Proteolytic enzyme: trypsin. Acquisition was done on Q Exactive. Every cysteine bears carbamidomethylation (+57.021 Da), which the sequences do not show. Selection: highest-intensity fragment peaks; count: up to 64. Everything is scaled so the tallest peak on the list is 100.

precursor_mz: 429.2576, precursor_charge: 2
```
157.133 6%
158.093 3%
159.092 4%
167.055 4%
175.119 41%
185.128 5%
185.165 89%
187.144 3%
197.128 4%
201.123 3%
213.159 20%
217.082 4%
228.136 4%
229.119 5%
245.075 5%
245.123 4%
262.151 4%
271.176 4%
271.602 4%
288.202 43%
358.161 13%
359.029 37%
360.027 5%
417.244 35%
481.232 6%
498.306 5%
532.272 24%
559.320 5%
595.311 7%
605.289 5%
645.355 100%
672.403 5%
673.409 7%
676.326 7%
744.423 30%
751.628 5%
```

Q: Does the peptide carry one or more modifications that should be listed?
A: No, none.

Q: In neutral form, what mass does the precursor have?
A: Neutral mass = 2 × (m/z − 1.00728) = 856.501 Da.

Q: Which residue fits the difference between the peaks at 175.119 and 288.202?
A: The distance between the peaks is 113.083, which fits the residue mass of leucine or isoleucine (L/I), 113.084.

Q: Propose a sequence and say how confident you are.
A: LVLDEIR
Reliability: strong
Competing matches: none

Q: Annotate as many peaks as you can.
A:
158.09,y1-NH3
175.12,y1
185.17,a2
201.12,internal LD-CO
213.16,b2
217.08,internal DE-CO
229.12,internal LD
245.08,internal DE
271.18,y2-NH3
288.20,y2
358.16,internal LDE
417.24,y3
532.27,y4
645.36,y5
744.42,y6

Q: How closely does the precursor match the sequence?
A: The calculated m/z equals 429.2582; accordingly, the error equals -1.4 ppm.